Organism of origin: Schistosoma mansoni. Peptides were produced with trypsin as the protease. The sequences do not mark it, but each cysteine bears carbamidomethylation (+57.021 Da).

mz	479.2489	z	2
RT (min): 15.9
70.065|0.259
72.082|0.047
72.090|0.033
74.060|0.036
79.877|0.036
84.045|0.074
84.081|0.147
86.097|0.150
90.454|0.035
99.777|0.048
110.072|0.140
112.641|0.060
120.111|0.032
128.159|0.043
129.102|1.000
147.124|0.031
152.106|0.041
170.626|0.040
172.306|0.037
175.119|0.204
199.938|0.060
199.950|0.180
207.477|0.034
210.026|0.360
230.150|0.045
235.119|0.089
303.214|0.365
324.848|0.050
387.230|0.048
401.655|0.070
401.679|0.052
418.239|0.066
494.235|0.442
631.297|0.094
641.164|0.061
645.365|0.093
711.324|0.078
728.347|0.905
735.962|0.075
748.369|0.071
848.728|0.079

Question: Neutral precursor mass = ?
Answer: Multiplying (m/z − 1.00728) by 2 gives a neutral mass of 956.483 Da.

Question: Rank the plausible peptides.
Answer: TKPHGFDR
Conf.: fairly confident, 95%

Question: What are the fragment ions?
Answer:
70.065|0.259 imm. P
72.082|0.047 n/a
72.090|0.033 n/a
74.060|0.036 a1
79.877|0.036 n/a
84.045|0.074 n/a
84.081|0.147 imm. K-NH3
86.097|0.150 n/a
90.454|0.035 n/a
99.777|0.048 n/a
110.072|0.140 imm. H
112.641|0.060 n/a
120.111|0.032 n/a
128.159|0.043 n/a
129.102|1.000 n/a
147.124|0.031 n/a
152.106|0.041 n/a
170.626|0.040 n/a
172.306|0.037 n/a
175.119|0.204 y1
199.938|0.060 n/a
199.950|0.180 n/a
207.477|0.034 n/a
210.026|0.360 n/a
230.150|0.045 b2
235.119|0.089 n/a
303.214|0.365 n/a
324.848|0.050 n/a
387.230|0.048 n/a
401.655|0.070 n/a
401.679|0.052 n/a
418.239|0.066 n/a
494.235|0.442 y4
631.297|0.094 y5
641.164|0.061 n/a
645.365|0.093 n/a
711.324|0.078 y6-NH3
728.347|0.905 y6
735.962|0.075 n/a
748.369|0.071 n/a
848.728|0.079 n/a